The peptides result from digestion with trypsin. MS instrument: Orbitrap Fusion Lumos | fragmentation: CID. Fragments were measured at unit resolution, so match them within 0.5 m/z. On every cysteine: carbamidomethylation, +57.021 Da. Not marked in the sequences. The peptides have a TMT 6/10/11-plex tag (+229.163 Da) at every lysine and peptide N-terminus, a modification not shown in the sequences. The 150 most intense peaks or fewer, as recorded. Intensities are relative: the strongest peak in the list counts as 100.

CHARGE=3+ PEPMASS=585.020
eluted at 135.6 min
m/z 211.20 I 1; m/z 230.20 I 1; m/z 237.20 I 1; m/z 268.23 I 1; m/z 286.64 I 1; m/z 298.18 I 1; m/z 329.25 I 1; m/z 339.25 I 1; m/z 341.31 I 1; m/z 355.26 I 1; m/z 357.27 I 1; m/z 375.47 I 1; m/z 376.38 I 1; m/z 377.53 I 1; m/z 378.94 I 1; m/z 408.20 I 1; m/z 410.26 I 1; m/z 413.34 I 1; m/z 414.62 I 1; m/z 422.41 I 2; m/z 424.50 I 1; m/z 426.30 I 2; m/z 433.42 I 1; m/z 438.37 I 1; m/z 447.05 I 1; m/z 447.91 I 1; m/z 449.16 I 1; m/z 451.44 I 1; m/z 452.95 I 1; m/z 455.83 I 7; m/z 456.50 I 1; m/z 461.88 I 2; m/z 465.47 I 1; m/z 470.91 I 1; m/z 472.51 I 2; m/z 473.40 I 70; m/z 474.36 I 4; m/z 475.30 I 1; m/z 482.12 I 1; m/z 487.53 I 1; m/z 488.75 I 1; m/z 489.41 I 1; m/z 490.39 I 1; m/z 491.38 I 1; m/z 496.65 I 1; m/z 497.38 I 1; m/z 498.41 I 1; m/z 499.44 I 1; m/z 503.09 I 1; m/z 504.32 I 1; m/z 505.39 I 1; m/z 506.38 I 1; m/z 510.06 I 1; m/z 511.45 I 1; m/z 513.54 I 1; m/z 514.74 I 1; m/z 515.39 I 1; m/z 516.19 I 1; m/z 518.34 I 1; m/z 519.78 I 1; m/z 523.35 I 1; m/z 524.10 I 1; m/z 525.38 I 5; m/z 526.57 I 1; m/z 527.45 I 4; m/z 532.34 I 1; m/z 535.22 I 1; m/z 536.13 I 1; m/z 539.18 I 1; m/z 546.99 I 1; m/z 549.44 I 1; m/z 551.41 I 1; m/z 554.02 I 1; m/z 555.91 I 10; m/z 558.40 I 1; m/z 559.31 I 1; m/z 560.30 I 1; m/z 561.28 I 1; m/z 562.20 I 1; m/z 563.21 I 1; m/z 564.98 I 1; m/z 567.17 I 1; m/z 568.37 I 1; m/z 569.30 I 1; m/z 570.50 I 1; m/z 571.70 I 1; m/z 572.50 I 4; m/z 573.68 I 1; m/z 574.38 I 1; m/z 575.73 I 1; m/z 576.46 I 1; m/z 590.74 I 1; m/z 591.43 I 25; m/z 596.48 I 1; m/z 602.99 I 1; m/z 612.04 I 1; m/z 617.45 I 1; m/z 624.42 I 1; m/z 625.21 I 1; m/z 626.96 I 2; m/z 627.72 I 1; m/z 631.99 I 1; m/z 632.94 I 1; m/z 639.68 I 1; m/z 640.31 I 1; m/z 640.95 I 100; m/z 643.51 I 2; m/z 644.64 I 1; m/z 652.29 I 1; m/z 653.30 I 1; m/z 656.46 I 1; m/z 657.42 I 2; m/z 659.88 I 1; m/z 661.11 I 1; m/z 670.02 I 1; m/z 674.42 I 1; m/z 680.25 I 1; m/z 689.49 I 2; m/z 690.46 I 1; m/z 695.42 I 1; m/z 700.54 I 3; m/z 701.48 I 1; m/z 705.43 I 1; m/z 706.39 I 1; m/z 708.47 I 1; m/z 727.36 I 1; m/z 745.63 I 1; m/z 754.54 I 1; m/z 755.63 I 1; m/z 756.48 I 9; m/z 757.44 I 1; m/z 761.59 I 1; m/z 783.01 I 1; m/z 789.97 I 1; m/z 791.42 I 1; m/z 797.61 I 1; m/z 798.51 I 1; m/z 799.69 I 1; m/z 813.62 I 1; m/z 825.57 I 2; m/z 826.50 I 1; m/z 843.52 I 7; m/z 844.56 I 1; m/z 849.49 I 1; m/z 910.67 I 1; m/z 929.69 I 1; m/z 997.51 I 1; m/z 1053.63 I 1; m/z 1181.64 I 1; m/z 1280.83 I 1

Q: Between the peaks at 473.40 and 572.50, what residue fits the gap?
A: That is a gap of 99.10, so it matches valine (V) (residue mass 99.07).

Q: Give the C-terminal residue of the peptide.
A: Residue: lysine (K).

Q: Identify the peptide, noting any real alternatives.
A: GPAMAVSPLGAVPK (confident)

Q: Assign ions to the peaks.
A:
473.40 → y2
572.50 → y3
700.54 → y5
455.83 → y7++
756.48 → b6
843.52 → b7
527.45 → b9++
555.91 → b10++
591.43 → b11++
640.95 → b12++
825.57 → b7-H2O
461.88 → b8-H2O++
474.36 → y2 isotope
573.68 → y3 isotope
701.48 → y5 isotope
757.44 → b6 isotope
826.50 → b7-H2O isotope
844.56 → b7 isotope

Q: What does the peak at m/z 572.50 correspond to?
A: The peak at m/z 572.50 is assigned to y3, which represents the last 3 residues (VPK), charge 1+.

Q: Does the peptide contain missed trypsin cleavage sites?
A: None.